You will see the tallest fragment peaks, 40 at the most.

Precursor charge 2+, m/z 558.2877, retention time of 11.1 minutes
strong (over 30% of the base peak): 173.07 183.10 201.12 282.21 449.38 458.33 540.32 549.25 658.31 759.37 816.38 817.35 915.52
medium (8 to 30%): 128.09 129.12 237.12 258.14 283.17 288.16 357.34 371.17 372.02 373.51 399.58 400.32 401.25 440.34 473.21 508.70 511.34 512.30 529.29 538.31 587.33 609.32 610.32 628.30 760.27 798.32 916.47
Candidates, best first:
1. VTVGTANGKPGD (high)
Modifications: none
Calculated mass: 1114.5619 Da
Precursor error: -0.9 ppm
Explained intensity: 66%
Bonds covered: 8 of 11
Protein match: Cellulosome anchoring protein cohesin region (Ccel_0728, B8I7V0)
Position in protein: 290-301
Precursor neutral mass: 1114.561 Da
Peptide ends: one end was not made by the enzyme
Residues whose order the peaks leave open: G8-K9, P10-D12
What each peak is:
173.07 → a2
183.10 → b2-H2O
201.12 → b2
282.21 → b3-H2O
288.16 → y3
357.34 → b4
440.34 → b5-H2O
458.33 → b5 or y10++
473.21 → y5
508.70 → y11++
511.34 → b6-H2O
529.29 → b6
549.25 → p-H2O++
587.33 → y6
658.31 → y7
759.37 → y8
760.27 → y8 M+1
816.38 → y9
817.35 → y9 M+1
915.52 → y10
916.47 → y10 M+1

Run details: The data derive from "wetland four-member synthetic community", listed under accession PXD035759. Sample details: organism: Ruminiclostridium cellulolyticum + Desulfovibrio vulgaris + Methanospirillum hungatei + Methanosaeta concilii; strain: H10 + Hildenborough + JF-1 + GP6; material: cells (quad-culture cell pellet); medium: modified VM medium with 10 g/L cellulose. Peptides were produced with trypsin as the protease. The instrument was LTQ Orbitrap Elite, and the fragmentation method was HCD. The fragment scans are low resolution (about ±0.5 m/z).